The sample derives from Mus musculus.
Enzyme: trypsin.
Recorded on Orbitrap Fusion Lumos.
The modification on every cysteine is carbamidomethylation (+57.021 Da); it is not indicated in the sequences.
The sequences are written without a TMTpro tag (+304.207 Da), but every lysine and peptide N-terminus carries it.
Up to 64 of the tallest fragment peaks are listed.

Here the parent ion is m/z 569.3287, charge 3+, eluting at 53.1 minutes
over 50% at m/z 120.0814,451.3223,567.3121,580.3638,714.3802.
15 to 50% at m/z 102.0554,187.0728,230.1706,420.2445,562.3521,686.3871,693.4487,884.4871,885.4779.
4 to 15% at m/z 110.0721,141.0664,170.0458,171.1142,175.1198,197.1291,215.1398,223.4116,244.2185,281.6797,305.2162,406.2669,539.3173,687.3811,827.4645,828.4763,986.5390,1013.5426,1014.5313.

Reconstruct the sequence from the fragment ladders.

Converting the precursor at m/z 569.3287 (3+) to neutral mass gives 1704.964 Da.

y ions, from the C-terminus, starting at water plus a proton (19.018):
y1 451.3223: +432.3045 = K(+304.21)
y2 580.3638: +129.0415 = E
y3 693.4487: +113.0849 = L/I
Intact peptide (MH+) less the final y ion: 1012.52 = a gap (residues unknown)

The b ladder begins at 1.007 (a proton) and is read from the N-terminus:
b1 420.2445: +419.2372 = D with the terminal +304.21
b2 567.3121: +147.0676 = F
b3 714.3802: +147.0681 = F
b4 827.4645: +113.0843 = L/I
b5 884.4871: +57.0226 = G

The complement of y 693.4487 lies 129.04 from b 884.4871: E

matched_peptide = DFFLGELEK; calculated_mass = 1704.958 Da. Telling L from I takes more than these masses.

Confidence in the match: almost certain, 99%
Matched peaks: {"102.0554": "immonium E", "120.0814": "immonium F", "171.1142": "LG internal", "187.0728": "GE internal", "281.6797": "y2-H2O(2+)", "305.2162": "intact tag", "420.2445": "b1", "451.3223": "y1", "539.3173": "a2", "562.3521": "y2-H2O", "567.3121": "b2", "580.3638": "y2", "686.3871": "a3", "693.4487": "y3", "714.3802": "b3", "827.4645": "b4", "884.4871": "b5"}